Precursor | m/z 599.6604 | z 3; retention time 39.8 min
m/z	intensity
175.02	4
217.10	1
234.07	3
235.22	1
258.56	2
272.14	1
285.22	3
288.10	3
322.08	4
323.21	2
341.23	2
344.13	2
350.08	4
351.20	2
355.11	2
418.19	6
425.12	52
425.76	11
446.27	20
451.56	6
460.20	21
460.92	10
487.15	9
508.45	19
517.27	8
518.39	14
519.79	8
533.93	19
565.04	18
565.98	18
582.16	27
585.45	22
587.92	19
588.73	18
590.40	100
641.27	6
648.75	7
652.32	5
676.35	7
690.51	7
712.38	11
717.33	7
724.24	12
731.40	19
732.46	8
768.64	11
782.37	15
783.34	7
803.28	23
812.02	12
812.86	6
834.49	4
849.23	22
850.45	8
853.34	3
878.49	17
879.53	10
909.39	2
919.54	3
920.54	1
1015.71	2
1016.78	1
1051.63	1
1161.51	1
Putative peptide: NFNRHLHFTLVKDR
Match confidence: 0.99
Runners-up: none in contention
Matched intensity: 31% | Bonds covered: 8 of 13 | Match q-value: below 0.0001 | Observed mass: 1795.959 Da
Fragment annotation:
ion	m/z
y1	175.02
a2	234.07
y3	418.19
b7^2+	460.20
y8^2+	508.45
y4	517.27
b8^2+	533.93
y9^2+	565.04
b5-NH3	652.32
b11^2+	690.51
y6	731.40
y6 13C	732.46
y12^2+	768.64
b6	782.37
b6 13C	783.34
b13^2+	812.02
y7	878.49
y7 13C	879.53
b7	919.54
b7 13C	920.54

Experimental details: Enzyme: trypsin. MS2 resolution: low (0.5 m/z tolerance).